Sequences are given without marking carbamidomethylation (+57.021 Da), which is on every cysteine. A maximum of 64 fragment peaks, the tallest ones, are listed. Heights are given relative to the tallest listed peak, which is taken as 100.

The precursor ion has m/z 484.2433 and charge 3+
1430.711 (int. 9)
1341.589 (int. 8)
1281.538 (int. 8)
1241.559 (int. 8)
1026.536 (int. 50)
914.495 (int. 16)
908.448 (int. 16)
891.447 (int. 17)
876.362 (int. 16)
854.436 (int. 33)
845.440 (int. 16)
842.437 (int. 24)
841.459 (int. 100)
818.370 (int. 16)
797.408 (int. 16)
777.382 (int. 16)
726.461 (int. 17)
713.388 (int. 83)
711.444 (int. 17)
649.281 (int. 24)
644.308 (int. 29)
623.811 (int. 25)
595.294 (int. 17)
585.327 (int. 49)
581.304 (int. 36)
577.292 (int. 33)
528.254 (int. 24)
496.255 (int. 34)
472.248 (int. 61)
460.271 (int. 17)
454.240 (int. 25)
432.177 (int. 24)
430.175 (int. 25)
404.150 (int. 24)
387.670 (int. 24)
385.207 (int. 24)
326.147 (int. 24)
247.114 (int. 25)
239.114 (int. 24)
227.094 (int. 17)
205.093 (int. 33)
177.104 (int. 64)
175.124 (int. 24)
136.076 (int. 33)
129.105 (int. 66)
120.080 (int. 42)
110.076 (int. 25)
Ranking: {"GFGYGQGAGALSHTK": 0.99}
Formula: C64H95N19O20 | Monoisotopic mass: 1449.7001 Da | Mass error: +5.5 ppm | Observed mass: 1449.708 Da | Order taken from the database: G1-F2, G5-Q6, G7-A8, G9-A10, S12-K15
Peak annotations:
- imm(F), 120.08
- imm(Y), 136.08
- a2, 177.10
- b2, 205.09
- internal-HT, 239.11
- y4-H2O, 454.24
- y4, 472.25
- y5, 585.33
- y12²⁺, 595.29
- y13²⁺, 623.81
- b7-H2O, 649.28
- y7, 713.39
- y9, 841.46
- y11, 1026.54

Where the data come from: The biological material was derived from Cyprinus carpio. Mucus solubilized in urea/thiourea/CHAPS lysis buffer, sonicated; 1D SDS-PAGE, silver staining, in-gel trypsin digestion; nano-LC on a 25 cm PepMap C18 column, TripleTOF 5600+ with IDA library runs and SWATH quantification. Conditions of this sample: material: skin mucus; treatment: Ichthyophthirius multifiliis exposure by cohabitation; time: 1 day post-exposure; group: exposed 1 day. Protease used: trypsin. Acquisition was done on TripleTOF 5600.